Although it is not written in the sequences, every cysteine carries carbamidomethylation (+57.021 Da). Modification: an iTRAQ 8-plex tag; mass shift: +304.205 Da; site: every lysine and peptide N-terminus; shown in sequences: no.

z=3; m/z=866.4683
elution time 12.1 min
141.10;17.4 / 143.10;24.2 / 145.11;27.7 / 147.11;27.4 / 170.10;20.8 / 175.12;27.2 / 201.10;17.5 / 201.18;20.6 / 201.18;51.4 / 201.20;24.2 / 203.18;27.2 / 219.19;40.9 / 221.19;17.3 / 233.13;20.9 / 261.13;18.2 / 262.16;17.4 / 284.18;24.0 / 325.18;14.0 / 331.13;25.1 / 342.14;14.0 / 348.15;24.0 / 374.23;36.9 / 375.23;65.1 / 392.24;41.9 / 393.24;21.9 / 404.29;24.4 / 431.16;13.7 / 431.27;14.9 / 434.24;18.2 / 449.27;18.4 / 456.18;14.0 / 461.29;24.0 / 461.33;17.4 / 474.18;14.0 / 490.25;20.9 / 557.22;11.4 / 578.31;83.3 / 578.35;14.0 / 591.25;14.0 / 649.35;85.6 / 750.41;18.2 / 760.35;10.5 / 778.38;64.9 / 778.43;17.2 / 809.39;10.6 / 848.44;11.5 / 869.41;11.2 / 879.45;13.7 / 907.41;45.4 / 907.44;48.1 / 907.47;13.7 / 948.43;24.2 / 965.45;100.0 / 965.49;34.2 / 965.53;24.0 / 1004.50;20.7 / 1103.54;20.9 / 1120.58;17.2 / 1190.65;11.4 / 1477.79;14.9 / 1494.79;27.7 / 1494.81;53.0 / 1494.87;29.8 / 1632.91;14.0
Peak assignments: 175.12 (y1), 375.23 (y3), 965.45 (y8), 1494.81 (y10), 392.24 (b1), 449.27 (b2), 578.31 (b3), 649.35 (b4), 778.38 (b5), 907.44 (b6), 1004.50 (b7), 1103.54 (b8), 1632.91 (b10), 948.43 (y8-NH3), 1477.79 (y10-NH3), 348.15 (int PYS)
First choice: SGEAEEPVPKPYSQDLSR [0.99]
Formula: C99[13C]14H181N29[15N]2O38
Theoretical neutral mass: 2596.3594 Da
Precursor mass error: +9.1 ppm
Intensity explained: 41%
Bond coverage: 11 of 17
Protein: Protein bassoon (Bsn, O88778)
Position in protein: 655-672
Protein's organism: Rattus norvegicus
Measured neutral mass: 2596.383 Da
Stretches of unproven order: P9-K10, P11-D15, L16-S17

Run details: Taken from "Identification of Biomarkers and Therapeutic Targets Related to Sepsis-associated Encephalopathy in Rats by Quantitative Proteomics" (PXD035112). The sample was sourced from Rattus norvegicus. Conditions of this sample: strain: Sprague-Dawley; material: whole brain tissue; time: 24 h after surgery; mixed groups: cecal ligation and puncture sepsis and sham surgery. Enzyme: trypsin. Tandem mass spectra were obtained on TripleTOF 5600.